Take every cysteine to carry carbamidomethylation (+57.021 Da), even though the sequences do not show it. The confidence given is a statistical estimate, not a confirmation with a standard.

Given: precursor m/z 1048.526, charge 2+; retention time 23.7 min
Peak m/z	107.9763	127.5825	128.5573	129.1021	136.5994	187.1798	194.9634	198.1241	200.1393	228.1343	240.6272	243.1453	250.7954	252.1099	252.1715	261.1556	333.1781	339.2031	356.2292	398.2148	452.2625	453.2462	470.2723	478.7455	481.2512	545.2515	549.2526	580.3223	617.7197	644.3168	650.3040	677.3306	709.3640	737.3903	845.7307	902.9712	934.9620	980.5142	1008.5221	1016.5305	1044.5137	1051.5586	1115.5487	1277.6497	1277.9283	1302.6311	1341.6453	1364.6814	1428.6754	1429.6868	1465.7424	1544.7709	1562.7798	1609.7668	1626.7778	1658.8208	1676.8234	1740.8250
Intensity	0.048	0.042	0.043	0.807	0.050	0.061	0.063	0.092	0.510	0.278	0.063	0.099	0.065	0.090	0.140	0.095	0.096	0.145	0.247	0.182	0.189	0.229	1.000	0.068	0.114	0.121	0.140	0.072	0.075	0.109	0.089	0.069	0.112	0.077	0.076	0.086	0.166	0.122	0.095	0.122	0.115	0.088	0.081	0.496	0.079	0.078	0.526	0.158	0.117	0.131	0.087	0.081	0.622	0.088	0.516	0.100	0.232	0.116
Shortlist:
1. NLKNPTSPEAGTLEVM(ox)HNK, probability 0.99
Modifications: oxidation on M16 | Formula: C88H146N26O31S | Calculated monoisotopic mass: 2095.0368 Da | Intensity explained: 80% | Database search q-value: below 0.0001 | Measured neutral mass: 2095.037 Da | Order not fixed by the main ion series: N1-L2, P5-T6, P8-E9, G11-E14, N18-K19
Peak assignments: y(2) 261.1556, y(3) 398.2148, y(4) 545.2515, y(5) 644.3168, y(9) 1044.5137, y(10) 1115.5487, y(12) 1341.6453, y(13) 1428.6754, y(15) 1626.7778, y(16) 1740.8250, y(17)++ 934.9620, b(2) 228.1343, b(3) 356.2292, b(4) 470.2723, y(1)-H2O 129.1021, y(2)-H2O 243.1453, y(4)-CH4SO 481.2512, y(5)-CH4SO 580.3223, y(6)-CH4SO 709.3640, y(9)-CH4SO 980.5142, y(10)-CH4SO 1051.5586, y(12)-CH4SO 1277.6497, y(13)-CH4SO 1364.6814, y(15)-CH4SO 1562.7798, y(16)-CH4SO 1676.8234, b(3)-NH3 339.2031, b(4)-H2O 452.2625, b(4)-NH3 453.2462, b(7)-H2O 737.3903, a(2) 200.1393, parent-CH4SO++ 1016.5305, internal HN 252.1099, y(13) isotope 1429.6868

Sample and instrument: Material from Prevotella intermedia ATCC 25611 = DSM 20706 was analysed. Experimental condition: strain: ATCC 25611. Enzyme: trypsin. Acquired on Orbitrap Fusion Lumos.